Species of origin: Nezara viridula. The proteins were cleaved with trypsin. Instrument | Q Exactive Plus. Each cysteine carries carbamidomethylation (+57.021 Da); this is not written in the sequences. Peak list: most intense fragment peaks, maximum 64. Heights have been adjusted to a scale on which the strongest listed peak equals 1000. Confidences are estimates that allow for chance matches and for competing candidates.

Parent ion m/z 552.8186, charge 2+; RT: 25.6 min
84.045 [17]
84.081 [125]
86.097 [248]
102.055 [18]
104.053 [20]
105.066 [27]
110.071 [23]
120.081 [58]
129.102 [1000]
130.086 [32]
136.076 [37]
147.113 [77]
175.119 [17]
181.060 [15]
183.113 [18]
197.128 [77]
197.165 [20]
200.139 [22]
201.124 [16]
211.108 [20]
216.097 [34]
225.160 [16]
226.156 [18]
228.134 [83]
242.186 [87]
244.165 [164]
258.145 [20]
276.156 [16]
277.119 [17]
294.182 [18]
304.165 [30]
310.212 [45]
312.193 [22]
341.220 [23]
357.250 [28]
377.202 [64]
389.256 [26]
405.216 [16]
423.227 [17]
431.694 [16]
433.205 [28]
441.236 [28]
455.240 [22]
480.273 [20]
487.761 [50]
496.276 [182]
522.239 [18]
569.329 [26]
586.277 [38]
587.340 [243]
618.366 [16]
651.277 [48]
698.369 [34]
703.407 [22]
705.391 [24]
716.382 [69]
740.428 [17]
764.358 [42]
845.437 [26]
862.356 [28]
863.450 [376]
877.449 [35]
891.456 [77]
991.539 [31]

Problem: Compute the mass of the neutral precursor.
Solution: Applying (m/z − 1.00728) × 2 yields 1103.623 Da.

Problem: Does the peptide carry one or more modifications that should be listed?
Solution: Modifications to report: none.

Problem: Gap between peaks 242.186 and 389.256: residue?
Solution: Delta = 147.070; match: phenylalanine (F) (residue mass 147.068).

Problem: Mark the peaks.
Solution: 84.045 = imm. E-18 | 84.081 = imm. K-17 | 86.097 = imm. L/I | 102.055 = imm. E | 120.081 = imm. F | 129.102 = y1-18 | 130.086 = y1-17 | 147.113 = y1 | 225.160 = b2-17 | 242.186 = b2 | 258.145 = y2-18 | 276.156 = y2 | 277.119 = int. FE | 294.182 = int. PLT-18 | 312.193 = int. PLT | 377.202 = y3 | 389.256 = b3 | 405.216 = int. KFE | 423.227 = y7-18(2+) | 441.236 = int. EPLT | 487.761 = y8-17(2+) | 496.276 = y8(2+) | 569.329 = y5-18 | 587.340 = y5 | 698.369 = y6-18 | 716.382 = y6 | 845.437 = y7-18 | 863.450 = y7 | 991.539 = y8

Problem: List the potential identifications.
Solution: IKFEPLTEK [almost certain]